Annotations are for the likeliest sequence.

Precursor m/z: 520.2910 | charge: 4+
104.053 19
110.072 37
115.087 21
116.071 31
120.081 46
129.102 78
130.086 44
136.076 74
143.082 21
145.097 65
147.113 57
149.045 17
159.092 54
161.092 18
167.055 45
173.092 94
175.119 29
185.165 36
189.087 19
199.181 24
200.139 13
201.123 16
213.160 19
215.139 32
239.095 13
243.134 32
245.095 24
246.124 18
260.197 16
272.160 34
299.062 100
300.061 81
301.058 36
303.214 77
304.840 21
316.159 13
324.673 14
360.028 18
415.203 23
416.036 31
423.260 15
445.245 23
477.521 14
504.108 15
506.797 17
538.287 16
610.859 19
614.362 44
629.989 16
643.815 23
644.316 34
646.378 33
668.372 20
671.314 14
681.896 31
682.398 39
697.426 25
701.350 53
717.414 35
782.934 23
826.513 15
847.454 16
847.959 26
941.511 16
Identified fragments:
* 175.119 = y1 +R
* 303.214 = y2 +K
* 614.362 = y5 +PVD
* 826.513 = y7 +LV
* 610.859 = y11++
* 646.378 = y12++ +A
* 681.896 = y13++ +A
* 717.414 = y14++ +A
* 782.934 = y15++ +M
* 847.454 = y16++ +E
* 173.092 = b2 +TA
* 272.160 = b3 +V
* 145.097 = a2
* 104.053 = imm. M
* 110.072 = imm. H
* 682.398 = y13++ M+1
* 847.959 = y16++ M+1
Best hit: TAVIEMAAASGLHLVPVDKR - 0.99
Elemental formula: C91H156N26O27S
Calculated mass: 2077.1354 Da
Matched intensity: 31%
Backbone bonds with an ion: 12 of 19
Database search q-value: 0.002
Protein match: Glycerate kinase (glxK, P42100)
Residues: 85-104
Organism: Bacillus subtilis
Stretches of unproven order: T1-A2, S10-H13, L14-V15, P16-D18

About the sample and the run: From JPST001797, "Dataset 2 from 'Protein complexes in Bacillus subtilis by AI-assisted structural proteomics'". Sample species: Bacillus subtilis subsp. subtilis str. 168. Whole-cell crosslinking mass spectrometry maps protein-protein interactions in Bacillus subtilis. Cells were crosslinked in suspension with the cleavable crosslinker DSSO, lysed, and this dataset covers the cell debris (insoluble) proteome, digested, enriched and fractionated by strong cation exchange and peptide size exclusion chromatography. Interactions were used to validate AlphaFold-Multimer structural models. Recorded for this sample: strain: 168; material: cell debris (insoluble fraction); treatment: in-cell crosslinking with DSSO; fraction: SCX 10. Protein digestion was performed with trypsin. Note that the instrument was Q Exactive HF.